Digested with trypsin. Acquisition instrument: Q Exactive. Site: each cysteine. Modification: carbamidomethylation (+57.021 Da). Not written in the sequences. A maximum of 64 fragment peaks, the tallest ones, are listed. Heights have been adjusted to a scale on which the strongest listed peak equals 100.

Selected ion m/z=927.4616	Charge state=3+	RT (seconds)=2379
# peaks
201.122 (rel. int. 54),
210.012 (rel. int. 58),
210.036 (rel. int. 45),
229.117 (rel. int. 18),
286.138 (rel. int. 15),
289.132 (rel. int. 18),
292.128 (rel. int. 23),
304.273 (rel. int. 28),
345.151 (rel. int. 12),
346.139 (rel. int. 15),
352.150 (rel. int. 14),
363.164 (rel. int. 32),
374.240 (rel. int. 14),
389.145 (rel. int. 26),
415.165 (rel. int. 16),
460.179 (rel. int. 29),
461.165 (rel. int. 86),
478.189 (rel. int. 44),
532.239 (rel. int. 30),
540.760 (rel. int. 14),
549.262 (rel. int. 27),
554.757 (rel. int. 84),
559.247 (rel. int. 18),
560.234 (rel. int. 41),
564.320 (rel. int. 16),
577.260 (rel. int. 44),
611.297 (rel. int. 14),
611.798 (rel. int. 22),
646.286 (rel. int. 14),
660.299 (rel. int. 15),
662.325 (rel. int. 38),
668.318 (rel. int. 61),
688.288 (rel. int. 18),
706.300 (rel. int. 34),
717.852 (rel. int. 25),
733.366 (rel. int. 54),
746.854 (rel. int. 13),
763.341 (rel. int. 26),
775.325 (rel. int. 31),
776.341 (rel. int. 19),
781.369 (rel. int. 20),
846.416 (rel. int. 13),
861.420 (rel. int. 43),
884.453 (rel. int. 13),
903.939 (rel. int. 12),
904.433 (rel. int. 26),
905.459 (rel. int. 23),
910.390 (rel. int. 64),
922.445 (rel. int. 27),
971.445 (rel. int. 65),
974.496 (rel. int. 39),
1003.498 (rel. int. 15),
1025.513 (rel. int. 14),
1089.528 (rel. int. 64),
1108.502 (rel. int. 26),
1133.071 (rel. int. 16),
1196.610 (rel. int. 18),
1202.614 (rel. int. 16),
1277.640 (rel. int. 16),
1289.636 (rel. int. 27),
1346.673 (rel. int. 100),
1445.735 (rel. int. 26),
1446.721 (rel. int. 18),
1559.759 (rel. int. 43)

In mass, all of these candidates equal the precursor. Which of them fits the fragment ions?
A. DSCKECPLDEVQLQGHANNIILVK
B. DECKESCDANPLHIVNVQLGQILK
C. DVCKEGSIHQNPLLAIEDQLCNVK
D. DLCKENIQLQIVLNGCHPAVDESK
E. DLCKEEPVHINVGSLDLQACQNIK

E
Matched b and y ions stand at 1 for A, 0 for B, 1 for C, 4 for D and 25 for E.

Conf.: 0.99
Fragment matches: 374.240 y3+ +NIK | 662.325 y5+ +CQ | 733.366 y6+ +A | 861.420 y7+ +Q | 974.496 y8+ +L | 1089.528 y9+ +D | 1202.614 y10+ +L | 1289.636 y11+ +S | 1346.673 y12+ +G | 1445.735 y13+ +V | 1559.759 y14+ +N | 905.459 y16++ +HI | 1196.610 y21++ | 229.117 b2+ +DL | 389.145 b3+ +C | 646.286 b5+ +KE | 775.325 b6+ +E | 971.445 b8+ +PV | 1108.502 b9+ +H | 554.757 b9++ | 611.297 b10++ +I | 668.318 b11++ +N | 717.852 b12++ +V | 846.416 b15++ +GSL | 903.939 b16++ +D | 781.369 b14-NH3++ | 201.122 a2+ | 289.132 CK internal | 904.433 b16++ 13C